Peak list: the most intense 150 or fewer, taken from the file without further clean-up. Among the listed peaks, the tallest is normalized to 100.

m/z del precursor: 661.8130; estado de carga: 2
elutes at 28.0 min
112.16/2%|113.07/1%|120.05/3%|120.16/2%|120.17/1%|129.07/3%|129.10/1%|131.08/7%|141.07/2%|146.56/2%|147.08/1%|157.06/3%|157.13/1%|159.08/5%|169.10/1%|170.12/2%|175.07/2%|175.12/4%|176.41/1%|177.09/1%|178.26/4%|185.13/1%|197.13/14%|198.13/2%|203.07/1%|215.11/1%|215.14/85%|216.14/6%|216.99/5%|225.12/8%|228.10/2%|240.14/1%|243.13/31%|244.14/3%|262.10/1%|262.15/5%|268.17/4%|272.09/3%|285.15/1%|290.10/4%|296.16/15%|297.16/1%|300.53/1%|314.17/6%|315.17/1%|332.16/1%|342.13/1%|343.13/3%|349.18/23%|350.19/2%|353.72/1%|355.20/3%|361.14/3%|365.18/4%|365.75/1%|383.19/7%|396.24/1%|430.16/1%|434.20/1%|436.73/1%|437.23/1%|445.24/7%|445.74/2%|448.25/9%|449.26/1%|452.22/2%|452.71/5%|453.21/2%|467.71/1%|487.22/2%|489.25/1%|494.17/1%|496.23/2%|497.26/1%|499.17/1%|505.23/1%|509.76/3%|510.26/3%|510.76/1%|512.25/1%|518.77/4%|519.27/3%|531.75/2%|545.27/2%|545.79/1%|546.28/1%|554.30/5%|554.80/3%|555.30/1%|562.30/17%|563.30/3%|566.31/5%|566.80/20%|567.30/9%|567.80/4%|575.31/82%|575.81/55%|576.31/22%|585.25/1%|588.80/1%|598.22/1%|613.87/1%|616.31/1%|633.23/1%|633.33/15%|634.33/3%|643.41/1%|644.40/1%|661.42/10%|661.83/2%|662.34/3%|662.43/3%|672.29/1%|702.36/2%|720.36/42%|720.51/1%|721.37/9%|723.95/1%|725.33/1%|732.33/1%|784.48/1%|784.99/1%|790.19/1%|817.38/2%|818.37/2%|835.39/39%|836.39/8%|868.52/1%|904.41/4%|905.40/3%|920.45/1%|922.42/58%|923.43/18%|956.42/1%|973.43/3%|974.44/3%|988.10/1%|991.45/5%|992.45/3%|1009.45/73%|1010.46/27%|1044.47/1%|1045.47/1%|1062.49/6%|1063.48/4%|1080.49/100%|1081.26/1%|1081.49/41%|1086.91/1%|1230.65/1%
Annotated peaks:
ion	m/z
y1 +R	175.12
y2 +S	262.15
y3 +S	349.18
y4 +V	448.25
y5 +N	562.30
y6 +A	633.33
y7 +S	720.36
y8 +D	835.39
y9 +S	922.42
y10 +S	1009.45
y10^2	505.23
y11 +A	1080.49
b2 +EI	243.13
b3 +A	314.17
y2-H2O	244.14
y3-NH3	332.16
y6-NH3	616.31
y7-H2O	702.36
y8-H2O	817.38
y9-H2O	904.41
y9-NH3	905.40
y9-H2O^2	452.71
y10-H2O	991.45
y10-H2O^2	496.23
y11-H2O	1062.49
y11-H2O^2	531.75
b2-H2O	225.12
b3-H2O	296.16
b4-H2O	383.19
b6-H2O	585.25
b7-H2O	672.29
a2	215.14
internal AS-CO	131.08
internal AS-H2O	141.07
internal SS-CO	147.08
internal SS-H2O	157.06
internal IA-CO	157.13
internal AS	159.08
internal SS	175.07
internal IA	185.13
internal SD	203.07
internal SSD-H2O	272.09
internal SSD	290.10
internal ASSD	361.14
a2 13C	216.14
b3-H2O 13C	297.16
b3 13C	315.17
y3 13C	350.19
y4 13C	449.26
y9-H2O^2 13C	453.21
y5 13C	563.30
y6 13C	634.33
y7 13C	721.37
y8-H2O 13C	818.37
y8 13C	836.39
y9 13C	923.43
y10-H2O 13C	992.45
y10 13C	1010.46
y11 13C	1081.49
Top hit: EIASSDSANVSSR (confidence 99%)
Share of listed intensity explained: 67%
Bond coverage: 11 of 12
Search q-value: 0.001
Protein match: Phosphatidylinositol 4,5-bisphosphate 3-kinase catalytic subunit beta isoform (PIK3CB, P42338)
Residues: 517-529
Protein's organism: Homo sapiens

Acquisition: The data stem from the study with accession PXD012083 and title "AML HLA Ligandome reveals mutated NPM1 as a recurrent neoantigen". Sample from Homo sapiens. Experimental condition: clinical group: acute myeloid leukemia; extract: HLA-bound peptides (immunoprecipitation). No enzymatic digestion preceded the measurement of these peptides. The fragmentation method was HCD.